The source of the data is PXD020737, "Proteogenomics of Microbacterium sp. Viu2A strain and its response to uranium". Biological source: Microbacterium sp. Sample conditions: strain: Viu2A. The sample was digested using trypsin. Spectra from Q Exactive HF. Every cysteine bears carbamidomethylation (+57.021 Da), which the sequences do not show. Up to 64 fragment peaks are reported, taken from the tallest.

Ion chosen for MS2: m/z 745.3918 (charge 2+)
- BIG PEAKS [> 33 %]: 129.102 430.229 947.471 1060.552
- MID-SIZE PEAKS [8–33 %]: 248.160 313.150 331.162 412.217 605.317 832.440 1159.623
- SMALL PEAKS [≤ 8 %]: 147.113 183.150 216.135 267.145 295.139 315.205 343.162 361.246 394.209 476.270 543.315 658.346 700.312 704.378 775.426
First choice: DSKVIDGAVEDLTK [firm]
Formula: C63H108N16O25; Error: +1.3 ppm; Bond coverage: 11 of 13
Fragment matches: 147.113 [y1], 248.160 [y2], 361.246 [y3], 476.270 [y4], 605.317 [y5], 704.378 [y6], 775.426 [y7], 832.440 [y8], 947.471 [y9], 1060.552 [y10], 1159.623 [y11], 331.162 [b3], 430.229 [b4], 543.315 [b5], 658.346 [b6], 129.102 [y1-18], 313.150 [b3-18], 412.217 [b4-18], 216.135 [internal SK], 315.205 [internal SKV], 343.162 [internal DGAV]